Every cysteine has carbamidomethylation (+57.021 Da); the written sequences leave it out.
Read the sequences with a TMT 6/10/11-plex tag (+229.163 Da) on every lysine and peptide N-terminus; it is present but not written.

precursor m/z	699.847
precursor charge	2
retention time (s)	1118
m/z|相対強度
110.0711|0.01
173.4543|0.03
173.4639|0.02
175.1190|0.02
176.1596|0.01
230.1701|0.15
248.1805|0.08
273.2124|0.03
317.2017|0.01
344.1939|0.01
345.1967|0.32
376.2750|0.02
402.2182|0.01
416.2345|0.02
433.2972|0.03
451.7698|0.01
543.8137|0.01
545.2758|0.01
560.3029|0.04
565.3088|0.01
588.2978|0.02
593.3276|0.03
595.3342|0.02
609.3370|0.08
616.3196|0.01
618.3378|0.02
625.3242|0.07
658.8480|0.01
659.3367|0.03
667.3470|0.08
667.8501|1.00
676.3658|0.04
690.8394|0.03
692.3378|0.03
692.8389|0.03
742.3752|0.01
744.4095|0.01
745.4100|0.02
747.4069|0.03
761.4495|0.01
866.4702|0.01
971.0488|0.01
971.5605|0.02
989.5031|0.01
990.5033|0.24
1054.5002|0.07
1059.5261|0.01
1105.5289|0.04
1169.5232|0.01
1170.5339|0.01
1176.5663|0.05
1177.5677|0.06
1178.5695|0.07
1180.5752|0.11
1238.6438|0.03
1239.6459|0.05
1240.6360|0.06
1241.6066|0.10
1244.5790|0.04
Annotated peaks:
ion	m/z
y1 +K	376.2750
y2 +G	433.2972
y3 +C	593.3276
y7	1054.5002
b1 +N[Deamidated]	345.1967
b2 +G	402.2182
b3 +W	588.2978
b4 +A	659.3367
y4-CH4SO	676.3658
y5-CH4SO	747.4069
y7-CH4SO	990.5033
b5-CH4SO	742.3752
a1	317.2017
a3	560.3029
prec-CH4SO(2+)	667.8501
prec-H2O(2+)	690.8394
tag ion	230.1701
Putative peptide: N[Deamidated]GWAM[Oxidation]CGK
Confidence: 0.99
Runners-up: n/a
Theoretical neutral mass: 1397.6837 Da | Bonds covered: 7 of 7 | Protein: Beta-defensin 126 (DEFB126, Q9BYW3) | Residues: 47-54 | Measured neutral mass: 1397.679 Da

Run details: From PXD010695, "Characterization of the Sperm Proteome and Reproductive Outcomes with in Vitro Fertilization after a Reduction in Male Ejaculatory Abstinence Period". The sample derives from Homo sapiens. Experimental condition: material: sperm from semen; clinical group: normal. Proteins were proteolysed with trypsin. These are HCD spectra acquired on Orbitrap Fusion.